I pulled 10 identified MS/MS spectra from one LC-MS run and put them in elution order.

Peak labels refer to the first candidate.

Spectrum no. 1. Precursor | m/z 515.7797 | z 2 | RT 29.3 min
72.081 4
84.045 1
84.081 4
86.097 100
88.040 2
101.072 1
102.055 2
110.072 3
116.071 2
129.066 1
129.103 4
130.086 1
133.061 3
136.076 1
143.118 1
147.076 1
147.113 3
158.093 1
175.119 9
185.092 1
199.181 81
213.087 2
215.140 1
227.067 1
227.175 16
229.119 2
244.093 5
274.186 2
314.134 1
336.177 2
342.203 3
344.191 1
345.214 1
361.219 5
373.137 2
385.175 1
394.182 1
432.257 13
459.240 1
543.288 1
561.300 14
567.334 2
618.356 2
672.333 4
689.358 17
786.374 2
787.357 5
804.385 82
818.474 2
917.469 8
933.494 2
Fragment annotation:
mz,ion
72.08,imm V
84.05,imm E-H2O
86.10,imm L/I
88.04,imm D
101.07,imm Q
102.06,imm E
158.09,y1-NH3
175.12,y1
199.18,a2
227.18,b2
229.12,int. ID
244.09,int. DQ
274.19,y2
336.18,y6-H2O 2+
342.20,b3
344.19,y3-NH3
361.22,y3
373.14,int. DQE
394.18,y7-NH3 2+
432.26,y4
459.24,y8 2+
543.29,y5-H2O
561.30,y5
672.33,y6-NH3
689.36,y6
786.37,y7-H2O
787.36,y7-NH3
804.39,y7
917.47,y8
ID: LIDQEASVR
Confidence: firm
Chemical formula: C43H75N13O16
Backbone bonds with an ion: 8 of 8
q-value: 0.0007

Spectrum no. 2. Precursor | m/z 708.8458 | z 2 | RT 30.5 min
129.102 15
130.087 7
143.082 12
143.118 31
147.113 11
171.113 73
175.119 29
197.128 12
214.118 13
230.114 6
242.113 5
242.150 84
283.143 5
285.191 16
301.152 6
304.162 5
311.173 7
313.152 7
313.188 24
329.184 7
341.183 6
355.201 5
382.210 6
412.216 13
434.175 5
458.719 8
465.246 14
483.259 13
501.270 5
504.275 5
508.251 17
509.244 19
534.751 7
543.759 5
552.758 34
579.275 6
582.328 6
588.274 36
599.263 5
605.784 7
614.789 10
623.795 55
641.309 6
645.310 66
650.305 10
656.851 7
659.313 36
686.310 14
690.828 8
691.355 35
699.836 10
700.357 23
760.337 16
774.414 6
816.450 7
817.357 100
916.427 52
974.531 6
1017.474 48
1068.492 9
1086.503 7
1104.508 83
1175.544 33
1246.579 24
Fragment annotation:
mz,ion
143.08,int. AA
143.12,a2
171.11,b2
175.12,y1
214.12,int. AAA
230.11,int. AAS
242.15,b3
285.19,a4
301.15,int. AAAS
304.16,y2
313.19,b4
382.21,b5-H2O
458.72,y8 2+
483.26,b6-H2O
501.27,b6
508.25,y4
509.24,y9 2+
552.76,y10 2+
579.28,y11-H2O 2+
582.33,b7-H2O
588.27,y11 2+
614.79,y12-H2O 2+
623.80,y12 2+
645.31,y5
650.31,y13-H2O 2+
659.31,y13 2+
699.84,prec-H2O 2+
760.34,y6
817.36,y7
916.43,y8
1017.47,y9
1086.50,y10-H2O
1104.51,y10
1175.54,y11
1246.58,y12
ID: VAAASTVGDHGFER
Confidence: firm
Chemical formula: C60H93N19O21
Backbone bonds with an ion: 12 of 13
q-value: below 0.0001

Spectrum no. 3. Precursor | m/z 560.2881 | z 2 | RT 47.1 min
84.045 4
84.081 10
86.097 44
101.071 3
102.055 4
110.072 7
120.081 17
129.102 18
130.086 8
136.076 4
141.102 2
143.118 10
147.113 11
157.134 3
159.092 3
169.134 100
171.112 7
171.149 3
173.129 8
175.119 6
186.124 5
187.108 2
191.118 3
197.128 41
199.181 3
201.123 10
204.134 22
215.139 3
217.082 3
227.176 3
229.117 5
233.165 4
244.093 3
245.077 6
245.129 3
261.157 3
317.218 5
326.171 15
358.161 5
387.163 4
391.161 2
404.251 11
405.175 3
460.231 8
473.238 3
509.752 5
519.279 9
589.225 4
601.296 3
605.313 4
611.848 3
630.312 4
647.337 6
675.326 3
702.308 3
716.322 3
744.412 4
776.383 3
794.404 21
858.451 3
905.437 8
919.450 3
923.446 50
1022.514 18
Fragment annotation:
mz,ion
84.05,imm E-H2O
84.08,imm K-NH3
86.10,imm L/I
101.07,imm Q
102.06,imm E
120.08,imm F
129.10,y1-H2O
130.09,y1-NH3
143.12,int. IG-CO
147.11,y1
169.13,a2
171.11,int. IG
173.13,int. SI-CO
186.12,y2-H2O
187.11,y2-NH3
197.13,b2
201.12,int. SI
204.13,y2
229.12,int. VE
244.09,int. QD
317.22,y3
326.17,b3
387.16,int. EFQ-H2O
391.16,int. FQD
404.25,y4
405.18,int. EFQ
473.24,b4
519.28,y5
601.30,b5
630.31,y6-NH3
647.34,y6
716.32,b6
794.40,y7
905.44,y8-H2O
923.45,y8
1022.51,y9
ID: PVEFQDSIGK
Confidence: good
Chemical formula: C50H78N12O17
Backbone bonds with an ion: 9 of 9

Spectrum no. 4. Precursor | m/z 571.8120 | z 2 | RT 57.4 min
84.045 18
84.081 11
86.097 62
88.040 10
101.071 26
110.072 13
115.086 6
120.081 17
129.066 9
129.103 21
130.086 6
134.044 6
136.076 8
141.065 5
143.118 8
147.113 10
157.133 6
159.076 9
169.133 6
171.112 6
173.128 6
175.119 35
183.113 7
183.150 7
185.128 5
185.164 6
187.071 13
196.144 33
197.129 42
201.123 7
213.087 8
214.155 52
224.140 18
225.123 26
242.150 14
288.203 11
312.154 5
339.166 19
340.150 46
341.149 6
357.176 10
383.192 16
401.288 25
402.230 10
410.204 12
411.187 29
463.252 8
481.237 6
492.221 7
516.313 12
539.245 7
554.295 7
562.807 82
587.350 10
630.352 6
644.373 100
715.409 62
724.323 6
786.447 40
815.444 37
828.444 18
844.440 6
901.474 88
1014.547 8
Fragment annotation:
mz,ion
84.05,imm Q-NH3
86.10,imm L/I
88.04,imm D
101.07,a1
129.07,int. AG
159.08,int. DA-CO
175.12,y1
187.07,int. DA
214.16,a2
224.14,b2-H2O
225.12,b2-NH3
242.15,b2
288.20,y2
339.17,b3-H2O
340.15,b3-NH3
357.18,b3
401.29,y3
410.20,b4-H2O
411.19,b4-NH3
481.24,b5-H2O
516.31,y4
539.25,b6-NH3
562.81,prec-H2O 2+
587.35,y5
644.37,y6
715.41,y7
724.32,b8-H2O
786.45,y8
901.47,y9
ID: QLDAAGADILR
Confidence: firm
Chemical formula: C48H83N15O17
Backbone bonds with an ion: 9 of 10
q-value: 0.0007

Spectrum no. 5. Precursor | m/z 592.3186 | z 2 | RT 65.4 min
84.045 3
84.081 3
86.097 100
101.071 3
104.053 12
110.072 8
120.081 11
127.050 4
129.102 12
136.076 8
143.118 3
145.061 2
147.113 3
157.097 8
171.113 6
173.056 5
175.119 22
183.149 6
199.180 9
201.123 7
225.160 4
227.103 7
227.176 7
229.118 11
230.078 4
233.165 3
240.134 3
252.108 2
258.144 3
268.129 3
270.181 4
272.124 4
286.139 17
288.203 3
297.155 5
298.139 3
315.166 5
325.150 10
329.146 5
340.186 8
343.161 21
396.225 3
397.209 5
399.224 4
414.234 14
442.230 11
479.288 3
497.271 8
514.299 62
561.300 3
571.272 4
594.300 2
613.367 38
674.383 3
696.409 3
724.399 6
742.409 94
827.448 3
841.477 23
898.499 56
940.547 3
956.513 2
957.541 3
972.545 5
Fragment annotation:
mz,ion
84.05,imm E-H2O
86.10,imm L/I
129.10,int. GV-CO
143.12,int. LG-CO
145.06,a2
157.10,int. GV
171.11,int. LG
173.06,b2
175.12,y1
201.12,int. DL-CO
229.12,int. DL
258.14,a3
268.13,b3-H2O
270.18,int. LGV
286.14,b3
315.17,a4
325.15,b4-H2O
340.19,int. PLE
343.16,b4
399.22,int. LGVE
414.23,a5
442.23,b5
497.27,y4-NH3
514.30,y4
571.27,b6
613.37,y5
724.40,y6-H2O
742.41,y6
841.48,y7
898.50,y8
ID: GDLGVEVPLER
Confidence: firm
Chemical formula: C51H86N14O18
Backbone bonds with an ion: 7 of 10
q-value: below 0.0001

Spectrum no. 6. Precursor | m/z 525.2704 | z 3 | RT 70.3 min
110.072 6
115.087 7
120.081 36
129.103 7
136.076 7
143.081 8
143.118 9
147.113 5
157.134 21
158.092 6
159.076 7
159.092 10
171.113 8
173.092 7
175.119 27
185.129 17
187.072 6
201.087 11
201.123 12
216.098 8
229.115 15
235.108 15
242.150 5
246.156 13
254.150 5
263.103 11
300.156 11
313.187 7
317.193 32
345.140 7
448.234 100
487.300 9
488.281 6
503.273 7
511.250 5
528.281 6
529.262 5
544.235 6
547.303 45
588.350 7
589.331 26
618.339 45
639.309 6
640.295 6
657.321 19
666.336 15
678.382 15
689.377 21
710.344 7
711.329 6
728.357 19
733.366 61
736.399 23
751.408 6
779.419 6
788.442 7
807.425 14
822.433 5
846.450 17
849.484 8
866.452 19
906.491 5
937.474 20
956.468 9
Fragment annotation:
mz,ion
143.12,int. AV-CO
157.13,a2
158.09,y1-NH3
159.08,int. DA-CO
171.11,int. AV
173.09,int. EA-CO
175.12,y1
185.13,b2
187.07,int. DA
201.09,int. EA
216.10,int. QS
246.16,y2
300.16,int. ALD
313.19,b3
317.19,y3
345.14,int. SQE
448.23,y4
511.25,b5-NH3
528.28,b5
547.30,y5
618.34,y6
639.31,b6-H2O
640.30,b6-NH3
657.32,b6
710.34,b7-H2O
711.33,b7-NH3
728.36,b7
733.37,y7
846.45,y8
956.47,b9
ID: LAQSQEALDAVMAAR
Confidence: firm
Chemical formula: C65H112N20O23S
Backbone bonds with an ion: 12 of 14
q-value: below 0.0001
Looks chimeric with: AAVEGLFDVK/2 at m/z 524.79, with b2 143.08, y1 147.11, b3 242.15, y6 678.38, y7 807.43, y8 906.49

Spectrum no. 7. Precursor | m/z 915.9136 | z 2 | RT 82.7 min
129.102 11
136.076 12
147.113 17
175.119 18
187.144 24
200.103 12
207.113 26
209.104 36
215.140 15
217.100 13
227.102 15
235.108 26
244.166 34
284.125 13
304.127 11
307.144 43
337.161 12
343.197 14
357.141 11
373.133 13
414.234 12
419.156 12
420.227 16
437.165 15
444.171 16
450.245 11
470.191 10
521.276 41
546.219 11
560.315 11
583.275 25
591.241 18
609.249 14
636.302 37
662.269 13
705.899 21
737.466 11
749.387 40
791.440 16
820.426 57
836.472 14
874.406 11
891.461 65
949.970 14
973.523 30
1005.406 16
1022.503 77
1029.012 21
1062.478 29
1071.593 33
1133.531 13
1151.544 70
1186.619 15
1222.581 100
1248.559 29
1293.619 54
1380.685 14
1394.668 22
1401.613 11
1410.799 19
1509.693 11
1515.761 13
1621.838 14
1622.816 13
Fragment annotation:
mz,ion
129.10,y1-H2O
147.11,y1
244.17,y2
284.13,b3
470.19,b5
583.28,b6
874.41,y8
1062.48,y10
1248.56,y11
ID: ADPEGLWGMSADEIDPK
Confidence: good
Chemical formula: C79H119N19O29S
Backbone bonds with an ion: 7 of 16
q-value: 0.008

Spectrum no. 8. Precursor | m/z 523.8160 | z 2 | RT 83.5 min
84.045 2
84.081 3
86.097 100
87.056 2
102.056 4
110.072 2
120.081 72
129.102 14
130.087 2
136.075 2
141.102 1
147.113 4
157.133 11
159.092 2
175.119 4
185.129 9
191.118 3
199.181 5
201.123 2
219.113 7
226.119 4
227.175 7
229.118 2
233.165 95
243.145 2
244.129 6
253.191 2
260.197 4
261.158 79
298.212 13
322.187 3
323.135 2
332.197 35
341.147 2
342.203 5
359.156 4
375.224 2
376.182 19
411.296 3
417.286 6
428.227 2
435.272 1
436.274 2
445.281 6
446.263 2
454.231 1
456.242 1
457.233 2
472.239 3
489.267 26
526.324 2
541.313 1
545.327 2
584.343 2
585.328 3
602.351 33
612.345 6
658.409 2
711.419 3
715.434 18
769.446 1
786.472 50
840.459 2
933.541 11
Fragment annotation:
mz,ion
84.08,imm K-NH3
86.10,imm L/I
87.06,imm N
120.08,imm F
129.10,y1-H2O
130.09,y1-NH3
147.11,y1
157.13,int. AI-CO
185.13,int. AI
191.12,int. FA-CO
199.18,int. II-CO
201.12,int. LD-CO
219.11,int. FA
227.18,int. II
229.12,int. LD
233.17,a2
243.15,y2-H2O
244.13,y2-NH3
261.16,b2
298.21,int. AII
332.20,b3
342.20,int. ILD
359.16,y3-NH3
376.18,y3
411.30,int. AIIL
417.29,a4
445.28,b4
456.24,int. ILDN
472.24,y4-NH3
489.27,y4
584.34,y5-H2O
585.33,y5-NH3
602.35,y5
715.43,y6
769.45,y7-NH3
786.47,b7
933.54,y8
ID: LFAIILDNK
Confidence: firm
Chemical formula: C50H83N11O13
Backbone bonds with an ion: 8 of 8
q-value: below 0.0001

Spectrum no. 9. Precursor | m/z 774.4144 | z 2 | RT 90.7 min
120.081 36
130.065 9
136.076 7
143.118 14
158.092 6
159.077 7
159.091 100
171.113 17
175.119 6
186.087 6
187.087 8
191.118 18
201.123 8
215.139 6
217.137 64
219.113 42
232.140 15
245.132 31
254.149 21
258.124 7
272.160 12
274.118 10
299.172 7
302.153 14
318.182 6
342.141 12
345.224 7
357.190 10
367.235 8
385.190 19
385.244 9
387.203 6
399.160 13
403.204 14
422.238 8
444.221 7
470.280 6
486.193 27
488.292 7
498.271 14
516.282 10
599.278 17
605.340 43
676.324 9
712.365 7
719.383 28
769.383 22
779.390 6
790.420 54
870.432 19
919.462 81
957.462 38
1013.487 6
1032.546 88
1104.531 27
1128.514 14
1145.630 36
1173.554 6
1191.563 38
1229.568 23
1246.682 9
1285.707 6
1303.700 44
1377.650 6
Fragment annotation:
mz,ion
136.08,imm Y
143.12,int. LG-CO
158.09,y1-NH3
159.08,int. GT
171.11,int. LG
175.12,y1
186.09,int. AN
215.14,int. TL
217.14,a2
232.14,y2
245.13,b2
254.15,int. LGT-H2O
272.16,int. LGT
302.15,b3
345.22,y3
385.19,b4-H2O
385.24,int. LGTL
387.20,y7-NH3 2+
403.20,b4
488.29,a5
498.27,b5-H2O
516.28,b5
605.34,y5
719.38,y6
790.42,y7
919.46,y8
1032.55,y9
1145.63,y10
1246.68,y11
1303.70,y12
ID: MLGTLLEANPYLGR
Confidence: firm
Chemical formula: C69H114N18O20S
Backbone bonds with an ion: 11 of 13
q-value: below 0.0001

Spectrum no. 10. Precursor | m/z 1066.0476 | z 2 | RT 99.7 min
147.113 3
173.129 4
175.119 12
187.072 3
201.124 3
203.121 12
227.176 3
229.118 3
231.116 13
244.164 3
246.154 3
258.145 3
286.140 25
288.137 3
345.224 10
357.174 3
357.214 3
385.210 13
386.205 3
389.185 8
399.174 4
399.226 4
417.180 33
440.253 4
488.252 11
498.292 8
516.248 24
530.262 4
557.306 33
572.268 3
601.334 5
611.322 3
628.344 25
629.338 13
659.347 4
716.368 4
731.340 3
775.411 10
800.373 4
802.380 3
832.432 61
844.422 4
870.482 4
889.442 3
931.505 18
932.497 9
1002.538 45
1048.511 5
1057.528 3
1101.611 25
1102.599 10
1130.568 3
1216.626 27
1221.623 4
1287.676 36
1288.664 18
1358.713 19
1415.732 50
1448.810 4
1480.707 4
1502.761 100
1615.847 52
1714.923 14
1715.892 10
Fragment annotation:
mz,ion
173.13,int. IS-CO
175.12,y1
187.07,int. GE
201.12,int. IS
203.12,a2
229.12,int. EV
231.12,b2
246.15,y2
258.15,int. ISG
286.14,int. VGE
288.14,b3
345.22,y3
357.17,int. AADV
357.21,int. VISG
385.21,int. VGEV
389.19,a4
399.17,b4-H2O
399.23,int. GEVI
417.18,b4
488.25,a5
516.25,b5
557.31,y5
611.32,b6-H2O
628.34,y6
629.34,b6
716.37,b7
775.41,y7
832.43,y8
844.42,b9
931.51,y9
1002.54,y10
1057.53,prec-NH3 2+
1101.61,y11
1216.63,y12
1287.68,y13
1358.71,y14
1415.73,y15
1502.76,y16
1615.85,y17
1714.92,y18
ID: MVGEVISGAADVAVGFAPDVAR
Confidence: firm
Chemical formula: C93H151N25O30S
Backbone bonds with an ion: 19 of 21
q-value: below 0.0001

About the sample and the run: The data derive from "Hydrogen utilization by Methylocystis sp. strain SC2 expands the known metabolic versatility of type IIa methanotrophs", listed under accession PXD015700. Sample species: Methylocystis hydrogenophila. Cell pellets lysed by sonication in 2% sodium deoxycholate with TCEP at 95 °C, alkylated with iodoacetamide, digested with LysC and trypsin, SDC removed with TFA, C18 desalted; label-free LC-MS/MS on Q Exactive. Protease for the digest: trypsin. Note that the instrument was Q Exactive.